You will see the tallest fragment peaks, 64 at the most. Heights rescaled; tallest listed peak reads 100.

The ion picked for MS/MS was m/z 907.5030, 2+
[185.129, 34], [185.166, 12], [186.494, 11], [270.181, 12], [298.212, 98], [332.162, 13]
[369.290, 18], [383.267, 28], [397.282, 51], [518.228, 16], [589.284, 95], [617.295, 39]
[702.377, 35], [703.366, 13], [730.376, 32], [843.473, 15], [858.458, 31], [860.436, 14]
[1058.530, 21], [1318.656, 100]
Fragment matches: y5 (589.28), y8 (858.46), y10 (1058.53), y12 (1318.66), b2 (185.13), b3 (298.21), b4 (397.28), int(GVI) (270.18), int(PYA) (332.16), int(PYAEG) (518.23), int(PYAEGV) (617.30)
Interpretation: ALIVVPYAEGVIPDETK - confident, 99%
Elemental formula: C84H136N18O26 | Monoisotopic mass: 1812.9873 Da | Explained intensity: 74% | Bond coverage: 7 of 16 | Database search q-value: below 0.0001 | Protein's organism: Mus musculus | Measured neutral mass: 1812.991 Da

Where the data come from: Sample from Mus musculus. Proteolysis was carried out with trypsin. Data were collected with HCD fragmentation on Orbitrap Exploris 480.